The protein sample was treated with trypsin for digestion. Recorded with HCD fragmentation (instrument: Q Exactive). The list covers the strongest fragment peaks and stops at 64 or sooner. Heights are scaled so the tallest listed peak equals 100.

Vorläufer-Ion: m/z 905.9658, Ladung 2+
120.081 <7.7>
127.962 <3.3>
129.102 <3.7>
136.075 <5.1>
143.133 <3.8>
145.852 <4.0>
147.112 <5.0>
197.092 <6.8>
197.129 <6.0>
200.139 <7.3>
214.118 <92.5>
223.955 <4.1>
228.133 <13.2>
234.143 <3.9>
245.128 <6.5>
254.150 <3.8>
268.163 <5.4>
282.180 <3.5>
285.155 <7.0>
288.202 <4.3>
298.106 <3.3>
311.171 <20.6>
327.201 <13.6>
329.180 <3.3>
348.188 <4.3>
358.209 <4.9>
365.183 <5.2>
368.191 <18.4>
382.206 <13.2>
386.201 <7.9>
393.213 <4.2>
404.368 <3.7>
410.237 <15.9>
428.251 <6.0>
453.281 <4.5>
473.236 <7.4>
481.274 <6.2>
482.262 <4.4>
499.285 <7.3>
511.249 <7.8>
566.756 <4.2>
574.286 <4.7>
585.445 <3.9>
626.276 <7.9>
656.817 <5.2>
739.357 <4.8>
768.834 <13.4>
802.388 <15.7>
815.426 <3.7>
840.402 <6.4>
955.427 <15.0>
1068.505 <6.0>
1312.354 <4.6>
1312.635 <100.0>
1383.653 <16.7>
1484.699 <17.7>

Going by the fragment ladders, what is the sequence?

Precursor at m/z 905.9658 and 2+, hence neutral mass 1809.917 Da.

The y ions, taken from the C-terminus, build up from water plus a proton (19.018):
y1 147.112: +128.094 = K
y2 234.143: +87.031 = S
y3 348.188: +114.045 = N
y4 511.249: +163.061 = Y
y5 626.276: +115.027 = D
y6 739.357: +113.081 = L/I
y7 840.402: +101.045 = T
y8 955.427: +115.025 = D
y9 1068.505: +113.078 = L/I
y11 1312.635: +244.130 = maybe F + P, or L/I + M; order not shown
y12 1383.653: +71.018 = A
y13 1484.699: +101.046 = T
Subtract the last y ion from the whole peptide (MH+): 326.23 = an open gap

b ladder as read from the N-terminus, with a proton (1.007) as the base:
b2 214.118: +213.111 = maybe G + R, or N + V; order not shown
b3 327.201: +113.083 = L/I
b4 428.251: +101.050 = T
b5 499.285: +71.034 = A

Reading, N- to C-terminus: [gap 213.111]LTA[gap 244.130]LDTLDYNSK (unresolved stretches are given as masses). I and L are not distinguished.

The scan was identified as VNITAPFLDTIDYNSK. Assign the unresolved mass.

213.111 Da is VN, whose residues add up to 213.111.
244.130 Da is PF, whose residues add up to 244.121.
The whole peptide comes to 1809.915 Da, against 1809.917 measured.

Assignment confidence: 99%
Fragment matches: 120.081 (imm(F)), 129.102 (y1-H2O), 136.075 (imm(Y)), 147.112 (y1), 197.092 (b2-NH3), 200.139 (internal NI-CO), 214.118 (b2), 228.133 (internal NI), 234.143 (y2), 245.128 (internal PF), 311.171 (internal NIT-H2O), 327.201 (b3), 329.180 (internal NIT), 348.188 (y3), 358.209 (internal PFL), 410.237 (b4-H2O), 428.251 (b4), 473.236 (internal PFLD), 481.274 (b5-H2O), 482.262 (b5-NH3), 499.285 (b5), 511.249 (y4), 574.286 (internal PFLDT), 626.276 (y5), 656.817 (y11^2), 739.357 (y6), 840.402 (y7), 955.427 (y8), 1068.505 (y9), 1312.635 (y11), 1383.653 (y12), 1484.699 (y13)